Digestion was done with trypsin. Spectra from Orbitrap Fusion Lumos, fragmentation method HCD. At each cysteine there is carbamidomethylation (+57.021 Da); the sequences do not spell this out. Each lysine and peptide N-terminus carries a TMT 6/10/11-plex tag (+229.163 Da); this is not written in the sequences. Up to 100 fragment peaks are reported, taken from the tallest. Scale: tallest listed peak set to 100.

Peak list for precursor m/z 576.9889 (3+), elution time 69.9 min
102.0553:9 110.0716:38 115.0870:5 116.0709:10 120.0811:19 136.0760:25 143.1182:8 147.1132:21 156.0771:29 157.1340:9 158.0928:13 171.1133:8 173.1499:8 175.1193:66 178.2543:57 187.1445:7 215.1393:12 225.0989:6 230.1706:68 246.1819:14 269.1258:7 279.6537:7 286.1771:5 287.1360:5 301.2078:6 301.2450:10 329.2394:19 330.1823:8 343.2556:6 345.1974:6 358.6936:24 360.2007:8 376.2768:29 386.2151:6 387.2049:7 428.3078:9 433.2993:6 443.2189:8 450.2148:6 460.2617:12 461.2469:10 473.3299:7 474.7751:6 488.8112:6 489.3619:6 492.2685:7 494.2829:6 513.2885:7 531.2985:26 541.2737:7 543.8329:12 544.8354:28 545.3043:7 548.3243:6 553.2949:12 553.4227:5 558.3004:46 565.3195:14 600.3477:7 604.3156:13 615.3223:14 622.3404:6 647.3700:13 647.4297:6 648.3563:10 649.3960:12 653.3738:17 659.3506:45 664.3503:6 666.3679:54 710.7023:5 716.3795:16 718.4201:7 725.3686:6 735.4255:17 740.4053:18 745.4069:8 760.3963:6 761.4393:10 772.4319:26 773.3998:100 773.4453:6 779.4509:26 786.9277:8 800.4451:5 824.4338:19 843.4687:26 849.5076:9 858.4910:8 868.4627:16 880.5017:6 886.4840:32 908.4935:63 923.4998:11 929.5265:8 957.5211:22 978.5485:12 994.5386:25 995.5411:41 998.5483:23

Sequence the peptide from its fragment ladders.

The precursor at m/z 576.9889 with charge 3+ has a neutral mass of 1727.945 Da.

From the C-terminus, the y series, with water plus one proton (19.018) as its origin:
y1 175.1193: +156.1015 = R
y3 360.2007: +185.0814 = a gap (could be A + N, or G + Q, in either order)
y4 461.2469: +101.0462 = T
y5 558.3004: +97.0535 = P
y7 772.4319: +214.1315 = a gap (could be L/I + T, in either order)
y8 843.4687: +71.0368 = A
Whole peptide (MH+) minus the last y ion: 885.48 = unidentified residues

The b series is read from the N-terminus and starts from a proton (1.007):
b2 460.2617: +459.2544 = a gap (could be E + T, or M + V, after taking off the terminal +229.16, in either order)
b3 531.2985: +71.0368 = A
b4 659.3506: +128.0521 = Q
b5 716.3795: +57.0289 = G
b6 773.3998: +57.0203 = G
b7 886.4840: +113.0842 = L/I
b8 957.5211: +71.0371 = A

Result: [459.2544 Da]AQGGLA[214.1315 Da]PT[185.0814 Da]R, incomplete where a mass is shown. I and L are not distinguished.

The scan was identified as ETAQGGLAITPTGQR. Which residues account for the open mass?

459.2544: [+229.1629]-ET, 459.253 by calculation
214.1315: IT, 214.132 by calculation
185.0814: GQ, 185.080 by calculation
The peptide's calculated mass is 1727.937 Da.

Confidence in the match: firm, 99%
Labelled peaks: Imm-E = 102.0553; y1-NH3 = 158.0928; y1 = 175.1193; cleaved tag = 230.1706; internal TGQ-H2O = 269.1258; y5²⁺ = 279.6537; internal AIT = 286.1771; internal TGQ = 287.1360; y3 = 360.2007; b2 = 460.2617; y4 = 461.2469; b3-H2O = 513.2885; b3 = 531.2985; y5-NH3 = 541.2737; y5 = 558.3004; b4 = 659.3506; b5 = 716.3795; a6 = 745.4069; y7 = 772.4319; b6 = 773.3998; y8 = 843.4687; a7 = 858.4910; b7 = 886.4840; a8 = 929.5265; b8 = 957.5211